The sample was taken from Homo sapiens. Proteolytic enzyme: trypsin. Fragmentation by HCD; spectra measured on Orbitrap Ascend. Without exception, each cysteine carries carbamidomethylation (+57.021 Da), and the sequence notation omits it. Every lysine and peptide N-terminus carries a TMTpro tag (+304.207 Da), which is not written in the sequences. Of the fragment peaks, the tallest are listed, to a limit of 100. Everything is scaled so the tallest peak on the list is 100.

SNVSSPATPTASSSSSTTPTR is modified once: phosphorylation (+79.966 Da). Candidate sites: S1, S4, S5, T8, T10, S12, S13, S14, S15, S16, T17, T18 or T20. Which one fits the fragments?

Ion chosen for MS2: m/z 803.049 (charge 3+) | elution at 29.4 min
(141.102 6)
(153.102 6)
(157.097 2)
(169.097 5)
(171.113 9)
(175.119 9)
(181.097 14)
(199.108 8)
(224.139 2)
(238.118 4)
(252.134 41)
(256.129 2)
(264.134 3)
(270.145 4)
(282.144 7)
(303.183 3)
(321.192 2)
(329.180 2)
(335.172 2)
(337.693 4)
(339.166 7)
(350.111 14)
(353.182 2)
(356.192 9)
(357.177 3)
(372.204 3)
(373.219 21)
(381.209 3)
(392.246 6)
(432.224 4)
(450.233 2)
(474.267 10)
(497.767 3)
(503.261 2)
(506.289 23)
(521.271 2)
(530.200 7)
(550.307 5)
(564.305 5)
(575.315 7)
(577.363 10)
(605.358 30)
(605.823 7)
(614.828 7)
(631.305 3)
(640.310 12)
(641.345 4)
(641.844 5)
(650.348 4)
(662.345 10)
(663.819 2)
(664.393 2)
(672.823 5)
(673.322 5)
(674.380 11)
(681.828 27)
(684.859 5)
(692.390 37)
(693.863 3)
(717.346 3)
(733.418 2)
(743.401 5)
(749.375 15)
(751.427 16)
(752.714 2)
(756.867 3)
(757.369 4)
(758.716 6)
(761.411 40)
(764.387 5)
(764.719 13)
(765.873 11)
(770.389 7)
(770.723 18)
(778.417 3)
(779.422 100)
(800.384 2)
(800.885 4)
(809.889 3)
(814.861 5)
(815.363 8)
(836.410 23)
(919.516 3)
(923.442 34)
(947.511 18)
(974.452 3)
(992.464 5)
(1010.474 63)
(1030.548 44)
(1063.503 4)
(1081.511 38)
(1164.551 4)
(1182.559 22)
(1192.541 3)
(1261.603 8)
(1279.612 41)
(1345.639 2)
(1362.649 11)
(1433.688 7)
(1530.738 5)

A fit to y13^2+ at 640.310, y12 at 1182.559 and y13 at 1279.612 is obtained with T8 and not with T10. Placement on T8 fits b5 at 779.422, y16^2+ at 814.861 and b7 at 947.511; placement on S5 does not. Fits T8, not S4: b4 at 692.390, b5 at 779.422 and b7 at 947.511. The modification is on T8: SNVSSPAT[+79.9663]PTASSSSSTTPTR.

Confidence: 99%
Explained peaks:
y1: 175.12
y3: 373.22
y4: 474.27
y5: 575.32
y6: 662.35
y7: 749.38
y8: 836.41
y9: 923.44
y10: 1010.47
y11: 1081.51
y12: 1182.56
y13: 1279.61
y13^2+: 640.31
y16^2+: 814.86
b1: 392.25
b2: 506.29
b3: 605.36
b4: 692.39
b5: 779.42
b7: 947.51
y3-17: 356.19
y10-18: 992.46
y11-18: 1063.50
y12-18: 1164.55
y13-18: 1261.60
y13-18^2+: 631.31
y14-98: 1362.65
y14-98^2+: 681.83
y15-98: 1433.69
y15-98^2+: 717.35
y16-98: 1530.74
y16-98^2+: 765.87
b4-18: 674.38
b5-18: 761.41
b8-98: 1030.55
a3: 577.36
a4: 664.39
a5: 751.43
a7: 919.52
precursor-98^3+: 770.39
internal PA-28: 141.10
internal PA: 169.10
internal PT-28: 171.11
internal PT-18: 181.10
internal PT: 199.11
internal SPA-18: 238.12
internal PTA-18: 252.13
internal SPA: 256.13
internal PTA: 270.15
internal PAT[+79.9663]: 350.11
internal PTAS: 357.18
precursor-98^3+ 13C: 770.72
y16^2+ 13C: 815.36